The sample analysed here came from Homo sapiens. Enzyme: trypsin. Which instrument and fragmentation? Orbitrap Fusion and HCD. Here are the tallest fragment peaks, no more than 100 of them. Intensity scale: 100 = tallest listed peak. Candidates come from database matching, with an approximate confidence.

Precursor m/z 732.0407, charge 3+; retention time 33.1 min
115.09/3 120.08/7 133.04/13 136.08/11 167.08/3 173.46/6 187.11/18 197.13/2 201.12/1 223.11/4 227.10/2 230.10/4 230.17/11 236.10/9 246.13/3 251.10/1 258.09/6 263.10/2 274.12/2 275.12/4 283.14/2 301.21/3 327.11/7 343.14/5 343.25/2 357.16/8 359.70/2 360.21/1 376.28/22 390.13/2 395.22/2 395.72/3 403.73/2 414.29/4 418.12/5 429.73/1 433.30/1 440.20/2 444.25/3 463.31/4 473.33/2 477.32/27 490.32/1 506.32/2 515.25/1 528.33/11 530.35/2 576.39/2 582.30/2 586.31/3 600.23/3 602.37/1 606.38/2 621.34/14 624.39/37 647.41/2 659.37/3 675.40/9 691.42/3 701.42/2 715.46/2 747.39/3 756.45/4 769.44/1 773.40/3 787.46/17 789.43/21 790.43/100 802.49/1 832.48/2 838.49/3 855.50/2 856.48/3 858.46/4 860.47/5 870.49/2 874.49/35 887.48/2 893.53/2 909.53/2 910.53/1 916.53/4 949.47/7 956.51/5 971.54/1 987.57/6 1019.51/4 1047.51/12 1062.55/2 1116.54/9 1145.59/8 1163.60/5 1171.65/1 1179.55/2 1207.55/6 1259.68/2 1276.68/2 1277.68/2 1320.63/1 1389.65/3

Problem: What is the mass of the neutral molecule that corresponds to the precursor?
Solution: Neutral mass = 3 × (m/z − 1.00728) = 2193.100 Da.

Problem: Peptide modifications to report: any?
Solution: Yes. Modification entry: a TMT 6/10/11-plex tag on the N-terminus, carbamidomethylation on C7, carbamidomethylation on C8 and a TMT 6/10/11-plex tag on K14.

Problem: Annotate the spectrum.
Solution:
790.43 b5
624.39 y3
874.49 y5
477.32 y2
376.28 y1
787.46 y4
133.04 imm(C(cam))
1047.51 b7
528.33 b3
136.08 imm(Y)
230.17 cleaved tag
675.40 b4
120.08 imm(F)
987.57 y6
258.09 internal PC(cam)
1207.55 b8
418.12 internal PC(cam)C(cam)
230.10 internal PC(cam)-28
223.11 internal SY-28
414.29 b2
1019.51 a7
856.48 y5-18
1389.65 b10-18
246.13 internal C(cam)I-28
301.21 b1
773.40 b5-17
887.48 b6
647.41 a4
1179.55 a8
606.38 y3-18
263.10 internal FD
274.12 internal C(cam)I
201.12 internal IS
251.10 internal SY
769.44 y4-18
1320.63 b9

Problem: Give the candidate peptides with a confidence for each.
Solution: (tmt)-ALNFDPC(cam)C(cam)ISYFTK(tmt)
ID confidence: 99%

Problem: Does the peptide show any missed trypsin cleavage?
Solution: Zero.

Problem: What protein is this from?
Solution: Intraflagellar transport protein 122 homolog (IFT122, Q9HBG6), residues 278 to 291.